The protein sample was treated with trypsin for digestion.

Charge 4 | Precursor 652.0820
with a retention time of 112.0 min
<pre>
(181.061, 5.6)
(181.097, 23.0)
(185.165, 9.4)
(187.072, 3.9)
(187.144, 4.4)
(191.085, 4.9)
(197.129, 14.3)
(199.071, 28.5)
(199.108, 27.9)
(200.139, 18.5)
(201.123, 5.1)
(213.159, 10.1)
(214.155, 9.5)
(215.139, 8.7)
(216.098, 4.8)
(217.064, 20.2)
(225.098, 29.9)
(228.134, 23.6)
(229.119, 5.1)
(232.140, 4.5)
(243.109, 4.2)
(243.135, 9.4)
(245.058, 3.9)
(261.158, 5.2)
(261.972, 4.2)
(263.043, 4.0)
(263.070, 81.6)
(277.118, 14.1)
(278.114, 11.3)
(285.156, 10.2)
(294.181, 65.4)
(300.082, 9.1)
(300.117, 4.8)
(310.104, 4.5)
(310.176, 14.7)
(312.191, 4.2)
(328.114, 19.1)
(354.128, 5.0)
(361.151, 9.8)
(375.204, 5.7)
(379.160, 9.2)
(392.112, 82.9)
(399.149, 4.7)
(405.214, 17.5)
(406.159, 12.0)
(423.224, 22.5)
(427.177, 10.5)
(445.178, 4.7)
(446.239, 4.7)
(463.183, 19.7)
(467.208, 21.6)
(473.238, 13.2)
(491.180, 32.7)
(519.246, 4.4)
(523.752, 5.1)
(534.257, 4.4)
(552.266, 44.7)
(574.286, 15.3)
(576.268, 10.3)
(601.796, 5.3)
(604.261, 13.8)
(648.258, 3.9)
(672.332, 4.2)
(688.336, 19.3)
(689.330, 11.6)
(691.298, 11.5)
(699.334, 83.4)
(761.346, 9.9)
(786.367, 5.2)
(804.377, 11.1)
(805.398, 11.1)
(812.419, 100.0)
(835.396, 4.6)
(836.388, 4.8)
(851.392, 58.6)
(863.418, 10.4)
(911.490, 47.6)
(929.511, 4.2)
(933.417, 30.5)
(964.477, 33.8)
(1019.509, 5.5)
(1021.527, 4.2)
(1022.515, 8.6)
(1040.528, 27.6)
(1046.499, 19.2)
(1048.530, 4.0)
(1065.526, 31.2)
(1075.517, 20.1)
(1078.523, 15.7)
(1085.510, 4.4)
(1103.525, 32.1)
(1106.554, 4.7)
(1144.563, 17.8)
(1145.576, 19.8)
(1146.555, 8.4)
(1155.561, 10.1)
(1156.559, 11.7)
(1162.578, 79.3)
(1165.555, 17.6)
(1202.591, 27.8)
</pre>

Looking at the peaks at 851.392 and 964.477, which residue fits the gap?
Taking the difference yields 113.085, in agreement with leucine or isoleucine (L/I), residue mass 113.084.

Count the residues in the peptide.
Number of residues: 22.

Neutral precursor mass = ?
Mass (neutral) 2604.299 Da, computed as (m/z − 1.00728) × 4.

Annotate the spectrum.
310.176: y2
473.238: y3
574.286: y4
688.336: y5
851.392: y6
964.477: y7
1065.526: y8
1162.578: y9
225.098: b2
604.261: b5
691.298: b6
804.377: b7
933.417: b8
1046.499: b9
523.752: b9(2+)
1103.525: b10
552.266: b10(2+)
1202.591: b11
601.796: b11(2+)
1144.563: y9-18
786.367: b7-18
1085.510: b10-18
812.419: b15-18(2+)
576.268: a5
285.156: internal GVQ
294.181: internal IPT-18
312.191: internal IPT
361.151: internal YNT-18
379.160: internal YNT
1145.576: y9-18 13C

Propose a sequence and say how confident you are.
{"SHNQHSIEIGVQIPTIYNTYYK": 0.99}